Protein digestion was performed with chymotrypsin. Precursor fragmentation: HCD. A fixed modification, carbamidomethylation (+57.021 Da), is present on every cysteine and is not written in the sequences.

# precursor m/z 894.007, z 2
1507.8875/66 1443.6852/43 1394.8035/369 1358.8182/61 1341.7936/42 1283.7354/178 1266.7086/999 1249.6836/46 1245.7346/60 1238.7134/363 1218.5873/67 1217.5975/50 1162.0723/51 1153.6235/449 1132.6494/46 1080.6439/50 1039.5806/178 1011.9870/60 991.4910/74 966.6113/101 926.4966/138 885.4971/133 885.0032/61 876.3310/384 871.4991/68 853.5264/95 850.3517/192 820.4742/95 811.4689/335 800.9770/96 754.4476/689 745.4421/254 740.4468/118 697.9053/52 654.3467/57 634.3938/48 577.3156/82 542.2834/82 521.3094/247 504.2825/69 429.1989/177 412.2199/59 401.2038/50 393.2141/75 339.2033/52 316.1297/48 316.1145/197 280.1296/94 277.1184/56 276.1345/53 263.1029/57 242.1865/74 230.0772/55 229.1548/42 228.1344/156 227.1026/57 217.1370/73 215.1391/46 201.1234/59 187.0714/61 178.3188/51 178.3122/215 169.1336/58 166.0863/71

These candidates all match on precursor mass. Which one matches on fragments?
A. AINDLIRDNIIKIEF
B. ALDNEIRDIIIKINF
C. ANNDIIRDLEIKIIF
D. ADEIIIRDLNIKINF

D: ADEIIIRDLNIKINF. Matched ions (b and y): 2 for A, 13 for B, 2 for C and 23 for D.

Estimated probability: 0.99
Assigned peaks: y1 at 166.0863, y2 at 280.1296, y3 at 393.2141, y4 at 521.3094, y5 at 634.3938, y9 at 1132.6494, y10 at 1245.7346, y11 at 1358.8182, y13²⁺ at 800.9770, b2 at 187.0714, b3 at 316.1145, b4 at 429.1989, b5 at 542.2834, b7 at 811.4689, b8 at 926.4966, b9 at 1039.5806, b10 at 1153.6235, b10²⁺ at 577.3156, b11 at 1266.7086, b12 at 1394.8035, b12²⁺ at 697.9053, b13 at 1507.8875, b13²⁺ at 754.4476, y2-NH3 at 263.1029, y4-NH3 at 504.2825, y11-NH3 at 1341.7936, b11-NH3 at 1249.6836, b13-H2O²⁺ at 745.4421, a4 at 401.2038, a11 at 1238.7134, parent-H2O²⁺ at 885.0032, parent-NH3²⁺ at 885.4971, int(LN) at 228.1344, int(IK) at 242.1865